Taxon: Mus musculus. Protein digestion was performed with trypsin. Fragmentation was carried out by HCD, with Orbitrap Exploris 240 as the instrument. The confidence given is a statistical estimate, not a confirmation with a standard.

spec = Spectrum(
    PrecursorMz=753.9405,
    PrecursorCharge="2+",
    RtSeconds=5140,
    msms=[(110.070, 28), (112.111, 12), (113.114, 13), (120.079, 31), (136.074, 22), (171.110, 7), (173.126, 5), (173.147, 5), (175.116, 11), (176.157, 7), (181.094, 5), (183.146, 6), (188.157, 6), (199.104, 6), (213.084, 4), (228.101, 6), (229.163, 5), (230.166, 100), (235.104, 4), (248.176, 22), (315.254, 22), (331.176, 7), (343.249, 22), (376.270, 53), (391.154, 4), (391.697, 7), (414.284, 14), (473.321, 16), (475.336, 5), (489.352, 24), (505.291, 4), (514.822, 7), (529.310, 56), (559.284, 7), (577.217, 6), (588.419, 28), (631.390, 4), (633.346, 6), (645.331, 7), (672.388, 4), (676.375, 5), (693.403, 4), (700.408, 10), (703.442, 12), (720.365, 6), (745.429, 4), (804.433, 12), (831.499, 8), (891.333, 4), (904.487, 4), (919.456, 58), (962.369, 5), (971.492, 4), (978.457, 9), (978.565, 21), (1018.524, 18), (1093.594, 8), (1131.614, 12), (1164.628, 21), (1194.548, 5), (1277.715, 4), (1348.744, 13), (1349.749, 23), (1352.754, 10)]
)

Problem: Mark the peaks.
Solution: 376.270 (y1), 489.352 (y2), 588.419 (y3), 703.442 (y4), 831.499 (y5), 978.565 (y6), 1093.594 (y7), 1164.628 (y8), 343.249 (b1), 414.284 (b2), 529.310 (b3), 676.375 (b4), 804.433 (b5), 919.456 (b6), 1018.524 (b7), 1131.614 (b8), 315.254 (a1), 745.429 (prec-NH3^2), 391.154 (internal DFQ), 120.079 (imm. F), 230.166 (tag ion)

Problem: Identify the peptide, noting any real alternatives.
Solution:
#1 (tmt)-IADFQDVLK(tmt) - 99%

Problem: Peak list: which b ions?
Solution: b1, b2, b3, b4, b5, b6, b7 and b8.

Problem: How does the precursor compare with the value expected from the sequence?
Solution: m/z (calc) = 753.9502; error = -12.9 ppm.

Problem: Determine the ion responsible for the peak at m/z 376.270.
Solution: The peak at m/z 376.270 comes from y1, that is, the last residue (K), charge 1+.

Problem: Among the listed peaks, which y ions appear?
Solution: y1, y2, y3, y4, y5, y6, y7 and y8.